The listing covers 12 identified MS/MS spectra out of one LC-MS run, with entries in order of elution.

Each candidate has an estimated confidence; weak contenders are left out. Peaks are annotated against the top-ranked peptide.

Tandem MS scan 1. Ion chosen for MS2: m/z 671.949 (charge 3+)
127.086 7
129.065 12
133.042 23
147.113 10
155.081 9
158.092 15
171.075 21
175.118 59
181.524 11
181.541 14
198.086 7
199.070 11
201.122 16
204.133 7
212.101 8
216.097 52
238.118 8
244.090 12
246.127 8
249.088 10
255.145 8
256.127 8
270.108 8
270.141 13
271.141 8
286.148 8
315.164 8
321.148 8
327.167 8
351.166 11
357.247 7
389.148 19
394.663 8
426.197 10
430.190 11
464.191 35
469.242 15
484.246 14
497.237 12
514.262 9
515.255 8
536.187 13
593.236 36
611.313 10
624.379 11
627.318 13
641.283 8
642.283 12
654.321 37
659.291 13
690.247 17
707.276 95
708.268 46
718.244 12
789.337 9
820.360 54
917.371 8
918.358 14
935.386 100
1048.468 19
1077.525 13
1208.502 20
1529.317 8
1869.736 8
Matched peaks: 175.118 y1, 464.191 y3, 593.236 y4, 707.276 y5, 820.360 y6, 935.386 y7, 1048.468 y8, 1208.502 y9, 216.097 b2, 315.164 b3, 430.190 b4, 659.291 b6, 158.092 y1-NH3, 286.148 y2-H2O, 690.247 y5-NH3, 917.371 y7-H2O, 918.358 y7-NH3, 198.086 b2-H2O, 199.070 b2-NH3, 641.283 b6-H2O, 244.090 int. DQ, 249.088 int. TM(ox), 389.148 int. C(cam)LD, 133.042 C(cam) immonium
Top hit: TNVDQTM(ox)C(cam)LDINEC(cam)ER
Assignment confidence: 99%

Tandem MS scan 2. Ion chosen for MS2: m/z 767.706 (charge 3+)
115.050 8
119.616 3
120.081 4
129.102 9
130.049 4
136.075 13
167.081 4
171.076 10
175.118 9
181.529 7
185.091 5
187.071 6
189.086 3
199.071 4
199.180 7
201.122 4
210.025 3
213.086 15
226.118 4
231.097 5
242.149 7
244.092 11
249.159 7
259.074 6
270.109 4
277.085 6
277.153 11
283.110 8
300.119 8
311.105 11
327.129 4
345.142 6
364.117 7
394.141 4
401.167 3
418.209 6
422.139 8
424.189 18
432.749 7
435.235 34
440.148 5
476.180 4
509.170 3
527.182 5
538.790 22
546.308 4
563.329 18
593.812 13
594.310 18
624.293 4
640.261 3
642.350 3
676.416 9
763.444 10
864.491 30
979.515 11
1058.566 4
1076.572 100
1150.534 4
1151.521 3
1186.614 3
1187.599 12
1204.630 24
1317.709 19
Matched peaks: 175.118 y1, 435.235 y3, 563.329 y4, 676.416 y5, 763.444 y6, 864.491 y7, 432.749 y7²⁺, 979.515 y8, 1076.572 y9, 538.790 y9²⁺, 1204.630 y10, 1317.709 y11, 115.050 b2, 244.092 b3, 345.142 b4, 418.209 y3-NH3, 546.308 y4-NH3, 1058.566 y9-H2O, 1186.614 y10-H2O, 1187.599 y10-NH3, 593.812 y10-H2O²⁺, 594.310 y10-NH3²⁺, 327.129 b4-H2O, 171.076 int. TS-H2O, 185.091 int. PD-CO, 187.071 int. GE, 189.086 int. TS, 201.122 int. SI, 213.086 int. PD, 226.118 int. QP, 231.097 int. ET, 242.149 int. IQ, 249.159 int. YL-CO, 259.074 int. EM(ox)-H2O, 277.085 int. EM(ox), 277.153 int. YL, 283.110 int. M(ox)Y-CO, 311.105 int. M(ox)Y, 364.117 int. SEM(ox), 401.167 int. PDTS, 422.139 int. EM(ox)Y-H2O, 424.189 int. M(ox)YL, 440.148 int. EM(ox)Y, 527.182 int. SEM(ox)Y, 136.075 Y immonium
Top hit: GGETSEM(ox)YLIQPDTSIKPYR
Assignment confidence: 99%

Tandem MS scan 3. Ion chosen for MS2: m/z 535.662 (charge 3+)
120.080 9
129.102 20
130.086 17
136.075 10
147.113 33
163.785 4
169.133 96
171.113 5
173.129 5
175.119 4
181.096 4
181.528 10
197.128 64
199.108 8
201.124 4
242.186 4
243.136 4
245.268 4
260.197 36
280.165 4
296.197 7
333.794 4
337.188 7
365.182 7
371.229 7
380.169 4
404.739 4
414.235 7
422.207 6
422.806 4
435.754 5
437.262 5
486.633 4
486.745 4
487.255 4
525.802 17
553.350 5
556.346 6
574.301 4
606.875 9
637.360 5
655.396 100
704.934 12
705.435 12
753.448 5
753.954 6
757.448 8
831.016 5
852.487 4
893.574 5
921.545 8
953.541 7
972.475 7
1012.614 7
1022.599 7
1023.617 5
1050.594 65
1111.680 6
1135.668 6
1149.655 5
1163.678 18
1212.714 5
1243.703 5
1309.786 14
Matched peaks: 147.113 y1, 260.197 y2, 757.448 y7, 1012.614 y9, 1111.680 y10, 556.346 y10²⁺, 1212.714 y11, 606.875 y11²⁺, 1309.786 y12, 655.396 y12²⁺, 704.934 y13²⁺, 753.448 y14²⁺, 197.128 b2, 296.197 b3, 129.102 y1-H2O, 130.086 y1-NH3, 242.186 y2-H2O, 371.229 y3-H2O, 169.133 a2, 171.113 int. PT-CO, 173.129 int. TV-CO, 181.096 int. PT-H2O, 199.108 int. PT, 201.124 int. TV, 243.136 int. LE, 705.435 y13²⁺ isotope, 753.954 y14²⁺ isotope
Top hit: VPVPTVVRPSALELK
Assignment confidence: 99%

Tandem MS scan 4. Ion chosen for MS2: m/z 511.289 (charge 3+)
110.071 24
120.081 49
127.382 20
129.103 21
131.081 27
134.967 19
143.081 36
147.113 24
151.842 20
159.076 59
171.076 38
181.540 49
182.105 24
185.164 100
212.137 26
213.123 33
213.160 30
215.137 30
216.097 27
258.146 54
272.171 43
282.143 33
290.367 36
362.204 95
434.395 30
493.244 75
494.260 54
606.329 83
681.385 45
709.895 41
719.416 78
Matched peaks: 147.113 y1, 362.204 y3, 493.244 y4, 606.329 y5, 719.416 y6, 213.160 b2, 129.103 y1-H2O, 258.146 y2-NH3, 185.164 a2, 131.081 int. SA-CO, 159.076 int. SA, 216.097 int. SQ
Top hit: VLSAVGSAQLLMSQK
Assignment confidence: 90%

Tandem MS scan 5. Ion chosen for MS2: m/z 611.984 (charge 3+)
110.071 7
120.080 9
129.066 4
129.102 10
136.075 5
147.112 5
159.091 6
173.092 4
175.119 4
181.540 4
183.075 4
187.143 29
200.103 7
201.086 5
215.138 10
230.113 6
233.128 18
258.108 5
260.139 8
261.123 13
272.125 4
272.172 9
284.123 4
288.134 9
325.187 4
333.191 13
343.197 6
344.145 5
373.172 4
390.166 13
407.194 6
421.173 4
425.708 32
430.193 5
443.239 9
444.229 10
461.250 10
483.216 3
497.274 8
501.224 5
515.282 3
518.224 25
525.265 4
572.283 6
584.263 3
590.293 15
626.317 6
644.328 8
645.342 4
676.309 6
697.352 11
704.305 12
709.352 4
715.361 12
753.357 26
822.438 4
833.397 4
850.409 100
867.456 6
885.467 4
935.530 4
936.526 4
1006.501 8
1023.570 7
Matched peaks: 147.112 y1, 333.191 y2, 461.250 y3, 590.293 y4, 753.357 y5, 850.409 y6, 425.708 y6²⁺, 1006.501 y8, 215.138 b2, 343.197 b3, 515.282 b5, 644.328 b6, 715.361 b7, 885.467 b9, 129.102 y1-H2O, 443.239 y3-H2O, 572.283 y4-H2O, 325.187 b3-H2O, 497.274 b5-H2O, 626.317 b6-H2O, 697.352 b7-H2O, 867.456 b9-H2O, 187.143 a2, 173.092 int. TA, 183.075 int. AE-H2O, 201.086 int. AE, 230.113 int. QT, 233.128 int. PY-CO, 258.108 int. EQ, 261.123 int. PY, 272.125 int. AEA, 373.172 int. TAEA, 390.166 int. PYE, 421.173 int. YEQ, 430.193 int. QTAE, 518.224 int. PYEQ, 704.305 int. PYEQW, 136.075 Y immonium, 159.091 W immonium
Top hit: TIQTAEALGVPYEQWK
Assignment confidence: 99%

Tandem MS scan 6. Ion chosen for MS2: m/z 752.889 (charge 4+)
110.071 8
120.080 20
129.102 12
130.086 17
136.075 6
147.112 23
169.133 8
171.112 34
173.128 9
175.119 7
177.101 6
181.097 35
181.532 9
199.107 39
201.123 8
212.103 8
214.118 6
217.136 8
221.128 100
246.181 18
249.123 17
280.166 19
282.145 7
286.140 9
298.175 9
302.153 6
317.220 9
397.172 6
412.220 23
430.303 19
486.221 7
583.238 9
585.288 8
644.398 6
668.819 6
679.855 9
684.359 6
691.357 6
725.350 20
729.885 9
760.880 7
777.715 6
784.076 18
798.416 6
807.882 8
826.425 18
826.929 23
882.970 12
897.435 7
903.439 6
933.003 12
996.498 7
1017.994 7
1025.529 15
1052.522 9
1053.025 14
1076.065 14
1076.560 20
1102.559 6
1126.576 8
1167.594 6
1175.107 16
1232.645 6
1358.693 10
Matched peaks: 147.112 y1, 246.181 y2, 317.220 y3, 430.303 y4, 644.398 y6, 1358.693 y13, 679.855 y13²⁺, 826.425 y16²⁺, 882.970 y17²⁺, 1025.529 y20²⁺, 1076.065 y21²⁺, 1126.576 y22²⁺, 1175.107 y23²⁺, 249.123 b2, 129.102 y1-H2O, 130.086 y1-NH3, 221.128 a2, 280.166 int. PTV-H2O, 286.140 int. GEV, 298.175 int. PTV, 412.220 int. PTVN, 486.221 int. PTTGE, 585.288 int. PTTGEV, 110.071 H immonium, 120.080 F immonium, 826.929 y16²⁺ isotope, 1076.560 y21²⁺ isotope
Top hit: TFPTVNPTTGEVIGHVAEGDRADVDLAVK
Assignment confidence: 90%

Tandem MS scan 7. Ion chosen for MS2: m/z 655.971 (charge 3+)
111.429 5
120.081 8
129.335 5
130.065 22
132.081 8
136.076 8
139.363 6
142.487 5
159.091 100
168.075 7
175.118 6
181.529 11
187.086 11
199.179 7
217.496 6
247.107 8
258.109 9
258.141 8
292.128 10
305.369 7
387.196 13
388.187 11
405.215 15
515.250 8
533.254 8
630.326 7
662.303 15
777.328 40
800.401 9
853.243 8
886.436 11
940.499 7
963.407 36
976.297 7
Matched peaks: 533.254 y4, 662.303 y5, 777.328 y6, 963.407 y7, 292.128 b2, 405.215 b3, 258.141 y2-H2O, 515.250 y4-H2O, 387.196 b3-H2O, 388.187 b3-NH3, 800.401 b7-NH3, 258.109 int. EQ, 136.076 Y immonium, 159.091 W immonium
Top hit: QYLLNQGWWDEEQEK
Assignment confidence: 90%

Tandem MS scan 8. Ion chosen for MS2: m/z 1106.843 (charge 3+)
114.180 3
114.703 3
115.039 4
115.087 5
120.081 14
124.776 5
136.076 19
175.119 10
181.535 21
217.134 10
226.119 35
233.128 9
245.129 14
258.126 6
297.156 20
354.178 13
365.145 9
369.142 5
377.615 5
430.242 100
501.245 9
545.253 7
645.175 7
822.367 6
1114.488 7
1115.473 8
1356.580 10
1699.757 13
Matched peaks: 175.119 y1, 430.242 y4, 822.367 y7, 1114.488 y9, 1356.580 y11, 1699.757 y14, 226.119 b2, 245.129 y2-NH3, 297.156 int. PQA, 354.178 int. PQQ, 501.245 int. PQQF, 120.081 F immonium, 136.076 Y immonium
Top hit: QPSSYPQQFPYPQAPFVNQYENYDPASR
Assignment confidence: 90%

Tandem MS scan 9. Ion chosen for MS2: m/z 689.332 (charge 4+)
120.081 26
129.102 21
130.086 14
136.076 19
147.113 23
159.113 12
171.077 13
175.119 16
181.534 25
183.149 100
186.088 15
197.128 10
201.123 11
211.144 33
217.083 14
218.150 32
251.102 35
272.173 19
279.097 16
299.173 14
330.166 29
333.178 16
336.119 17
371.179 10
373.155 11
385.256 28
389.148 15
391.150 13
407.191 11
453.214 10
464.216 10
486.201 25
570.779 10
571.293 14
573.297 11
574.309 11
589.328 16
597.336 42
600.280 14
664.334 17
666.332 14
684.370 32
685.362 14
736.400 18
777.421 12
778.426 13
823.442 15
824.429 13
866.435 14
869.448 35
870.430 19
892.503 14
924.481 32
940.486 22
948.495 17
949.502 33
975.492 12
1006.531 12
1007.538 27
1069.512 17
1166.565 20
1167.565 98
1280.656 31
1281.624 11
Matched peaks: 175.119 y1, 272.173 y2, 385.256 y3, 597.336 y5, 299.173 y5²⁺, 684.370 y6, 869.448 y8, 940.486 y9, 1069.512 b10, 870.430 y17-NH3²⁺, 159.113 a2
Top hit: VSDDTVMHLATAEALMEAGQSPDLPR
Assignment confidence: 90%

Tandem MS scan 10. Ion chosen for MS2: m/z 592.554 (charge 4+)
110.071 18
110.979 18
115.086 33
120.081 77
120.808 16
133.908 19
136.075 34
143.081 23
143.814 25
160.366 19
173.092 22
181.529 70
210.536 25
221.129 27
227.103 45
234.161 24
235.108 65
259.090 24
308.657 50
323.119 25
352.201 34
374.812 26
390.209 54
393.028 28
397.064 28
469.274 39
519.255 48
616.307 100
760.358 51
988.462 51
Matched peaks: 390.209 y3, 519.255 y4, 616.307 y5, 308.657 y5²⁺, 760.358 y7, 988.462 y9, 143.081 b2, 115.086 a2, 173.092 int. AT, 227.103 int. PE, 110.071 H immonium, 120.081 F immonium
Top hit: AAATFNPELITHILDGSPENTR
Assignment confidence: 90%

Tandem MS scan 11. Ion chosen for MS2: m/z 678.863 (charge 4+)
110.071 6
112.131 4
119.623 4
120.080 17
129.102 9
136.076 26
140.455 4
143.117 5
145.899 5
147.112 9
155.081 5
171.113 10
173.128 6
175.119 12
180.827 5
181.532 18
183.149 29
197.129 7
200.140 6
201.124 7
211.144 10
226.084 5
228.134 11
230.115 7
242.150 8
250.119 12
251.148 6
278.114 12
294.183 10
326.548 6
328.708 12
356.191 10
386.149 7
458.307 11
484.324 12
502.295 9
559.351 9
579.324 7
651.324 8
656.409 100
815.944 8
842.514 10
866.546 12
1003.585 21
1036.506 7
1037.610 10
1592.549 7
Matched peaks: 175.119 y1, 458.307 y4, 559.351 y5, 656.409 y6, 328.708 y6²⁺, 866.546 y8, 1037.610 y11, 278.114 b2, 250.119 a2, 143.117 int. LG-CO, 155.081 int. GP, 171.113 int. LG, 173.128 int. SL-CO, 183.149 int. PI-CO, 200.140 int. NL-CO, 201.124 int. SL, 211.144 int. PI, 228.134 int. NL, 230.115 int. TQ, 242.150 int. LQ, 356.191 int. LQN, 136.076 Y immonium
Top hit: NYTQEASLGALQNLTAGGGPIPTLVAR
Assignment confidence: 90%

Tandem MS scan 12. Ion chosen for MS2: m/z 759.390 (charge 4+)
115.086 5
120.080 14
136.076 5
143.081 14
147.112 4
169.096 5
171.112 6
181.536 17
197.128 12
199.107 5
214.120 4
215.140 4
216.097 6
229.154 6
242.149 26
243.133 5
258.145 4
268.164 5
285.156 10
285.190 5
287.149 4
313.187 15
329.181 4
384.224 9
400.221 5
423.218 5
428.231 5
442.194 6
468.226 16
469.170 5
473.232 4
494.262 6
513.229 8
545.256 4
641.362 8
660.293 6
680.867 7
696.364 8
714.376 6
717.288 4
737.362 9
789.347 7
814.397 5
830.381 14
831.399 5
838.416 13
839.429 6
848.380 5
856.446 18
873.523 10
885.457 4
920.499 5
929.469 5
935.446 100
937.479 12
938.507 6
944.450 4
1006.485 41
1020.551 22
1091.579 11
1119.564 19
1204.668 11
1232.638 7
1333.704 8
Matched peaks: 147.112 y1, 423.218 y3, 494.262 y4, 935.446 y8, 468.226 y8²⁺, 1006.485 y9, 1119.564 y10, 1232.638 y11, 1333.704 y12, 143.081 b2, 242.149 b3, 313.187 b4, 384.224 b5, 641.362 b8, 856.446 b10, 258.145 y2-H2O, 839.429 b10-NH3, 115.086 a2, 285.190 a4, 169.096 int. AP, 171.112 int. AV, 197.128 int. TL-H2O, 199.107 int. PT, 215.140 int. TL, 216.097 int. NT, 243.133 int. LE, 285.156 int. GLN, 329.181 int. LNT, 442.194 int. PTNE, 513.229 int. PTNEA, 660.293 int. PTNEAF, 120.080 F immonium
Top hit: AAVAASGLNTVLEGDGQFTLLAPTNEAFEK
Assignment confidence: 90%

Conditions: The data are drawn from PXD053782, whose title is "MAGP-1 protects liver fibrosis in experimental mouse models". The sample was obtained from Mus musculus. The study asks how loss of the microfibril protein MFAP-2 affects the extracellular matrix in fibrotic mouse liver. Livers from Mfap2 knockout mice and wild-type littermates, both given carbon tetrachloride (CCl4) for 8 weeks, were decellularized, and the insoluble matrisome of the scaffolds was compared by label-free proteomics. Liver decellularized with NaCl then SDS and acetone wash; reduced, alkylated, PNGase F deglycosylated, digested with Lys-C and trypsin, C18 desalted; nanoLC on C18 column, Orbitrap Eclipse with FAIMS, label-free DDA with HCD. Experimental condition: material: liver extracellular matrix scaffold; genotype: wild type (Mfap2+/+ littermate); treatment: carbon tetrachloride (CCl4) injection; time: 8 weeks of CCl4; extract: decellularized insoluble matrix, in-solution digest. Peptides were generated by digestion with trypsin. Acquired with HCD fragmentation.